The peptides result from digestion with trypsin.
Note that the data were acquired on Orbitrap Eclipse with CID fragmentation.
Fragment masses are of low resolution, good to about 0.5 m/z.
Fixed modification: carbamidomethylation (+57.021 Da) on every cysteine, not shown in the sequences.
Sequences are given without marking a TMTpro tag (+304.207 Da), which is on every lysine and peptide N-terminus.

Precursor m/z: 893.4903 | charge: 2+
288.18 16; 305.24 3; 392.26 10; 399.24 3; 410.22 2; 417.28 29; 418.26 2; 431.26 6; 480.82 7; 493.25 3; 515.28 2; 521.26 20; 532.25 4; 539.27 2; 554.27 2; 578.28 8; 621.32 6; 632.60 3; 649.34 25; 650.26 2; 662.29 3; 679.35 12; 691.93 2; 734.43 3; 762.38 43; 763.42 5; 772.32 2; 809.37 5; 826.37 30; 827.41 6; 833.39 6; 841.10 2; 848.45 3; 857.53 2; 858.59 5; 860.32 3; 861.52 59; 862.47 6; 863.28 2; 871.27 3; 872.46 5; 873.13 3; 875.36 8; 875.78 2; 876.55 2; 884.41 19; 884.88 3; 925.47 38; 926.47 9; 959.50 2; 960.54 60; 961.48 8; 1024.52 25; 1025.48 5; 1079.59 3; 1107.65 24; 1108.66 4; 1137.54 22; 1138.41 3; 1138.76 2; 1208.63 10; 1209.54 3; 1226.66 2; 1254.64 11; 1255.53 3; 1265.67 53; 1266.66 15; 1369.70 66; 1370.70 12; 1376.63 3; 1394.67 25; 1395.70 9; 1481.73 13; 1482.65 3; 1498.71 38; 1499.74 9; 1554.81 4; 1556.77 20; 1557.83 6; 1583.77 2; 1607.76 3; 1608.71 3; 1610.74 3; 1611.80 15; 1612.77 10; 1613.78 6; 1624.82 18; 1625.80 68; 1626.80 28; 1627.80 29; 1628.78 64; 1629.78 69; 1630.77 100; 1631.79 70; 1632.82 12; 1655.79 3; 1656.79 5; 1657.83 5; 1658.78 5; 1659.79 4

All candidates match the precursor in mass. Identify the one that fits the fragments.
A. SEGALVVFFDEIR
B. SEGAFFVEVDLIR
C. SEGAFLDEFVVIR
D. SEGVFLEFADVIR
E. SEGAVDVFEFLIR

SEGALVVFFDEIR, option A. Matched ions (b and y): 23 for A, 11 for B, 13 for C, 9 for D and 12 for E.

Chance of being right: 99%
What each peak is: {"y2": 288.18, "b1": 392.26, "y3-H2O": 399.24, "y3": 417.28, "y3 iso1": 418.26, "a2": 493.25, "y4-NH3": 515.28, "b2": 521.26, "y4": 532.25, "b3": 578.28, "a4": 621.32, "b4": 649.34, "b4 iso1": 650.26, "y5-NH3": 662.29, "y5": 679.35, "a5": 734.43, "b5": 762.38, "b5 iso1": 763.42, "y6-NH3": 809.37, "y6": 826.37, "y6 iso1": 827.41, "b6": 861.52, "b6 iso1": 862.47, "parent-H2O++": 884.41, "y7": 925.47, "y7 iso1": 926.47, "b7": 960.54, "b7 iso1": 961.48, "y8": 1024.52, "y8 iso1": 1025.48, "a8": 1079.59, "b8": 1107.65, "b8 iso1": 1108.66, "y9": 1137.54, "y9 iso1": 1138.41, "y10": 1208.63, "y10 iso1": 1209.54, "a9": 1226.66, "b9": 1254.64, "b9 iso1": 1255.53, "y11": 1265.67, "y11 iso1": 1266.66, "b10": 1369.70, "b10 iso1": 1370.70, "y12-H2O": 1376.63, "y12": 1394.67, "y12 iso1": 1395.70, "b11": 1498.71, "b11 iso1": 1499.74, "b12": 1611.80, "b12 iso1": 1612.77}